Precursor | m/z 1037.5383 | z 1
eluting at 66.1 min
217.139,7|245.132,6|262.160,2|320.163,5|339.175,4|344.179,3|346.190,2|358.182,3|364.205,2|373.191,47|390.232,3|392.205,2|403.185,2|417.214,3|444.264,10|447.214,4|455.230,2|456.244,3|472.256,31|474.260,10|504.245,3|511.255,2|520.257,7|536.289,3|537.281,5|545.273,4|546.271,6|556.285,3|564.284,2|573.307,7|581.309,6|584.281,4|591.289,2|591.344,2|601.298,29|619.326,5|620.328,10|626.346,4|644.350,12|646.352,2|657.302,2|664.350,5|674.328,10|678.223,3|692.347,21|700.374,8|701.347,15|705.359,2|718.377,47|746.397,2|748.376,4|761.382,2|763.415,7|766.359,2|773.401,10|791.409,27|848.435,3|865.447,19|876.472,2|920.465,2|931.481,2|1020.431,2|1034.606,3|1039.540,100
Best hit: TAFPFQVEV (high, 99%)
Mods: none; Molecular formula: C50H72N10O14; Monoisotopic mass: 1036.5229 Da; Precursor mass error: +7.8 ppm; Matched intensity: 57%; Protein's organism: Homo sapiens; Observed mass: 1036.531 Da; Order taken from the database: T1-A2
Fragment matches:
m/z 718.377: y6
m/z 373.191: internal-PFQ
m/z 472.256: internal-PFQV
m/z 601.298: internal-PFQVE
m/z 791.409: b7
m/z 692.347: b6
m/z 865.447: y7
m/z 701.347: y6-NH3
m/z 773.401: b7-H2O
m/z 674.328: b6-H2O
m/z 474.260: y4
m/z 700.374: y6-H2O
m/z 763.415: a7
m/z 520.257: internal-FPFQ
m/z 546.271: b5-H2O
m/z 664.350: a6
m/z 320.163: b3
m/z 417.214: b4
m/z 456.244: y4-H2O
m/z 848.435: y7-NH3
m/z 536.289: a5
m/z 504.245: internal-FQVE
m/z 564.284: b5
m/z 346.190: y3
m/z 920.465: b8

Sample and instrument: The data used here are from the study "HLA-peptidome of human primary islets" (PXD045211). Source species: Homo sapiens. The sample: material: pancreatic islets; clinical group: non-diabetic donor; treatment: none (untreated); extract: HLA class I-bound peptides (W6/32 immunoprecipitation). The workflow contained no protease digestion step. Mass spectrometer used: timsTOF SCP.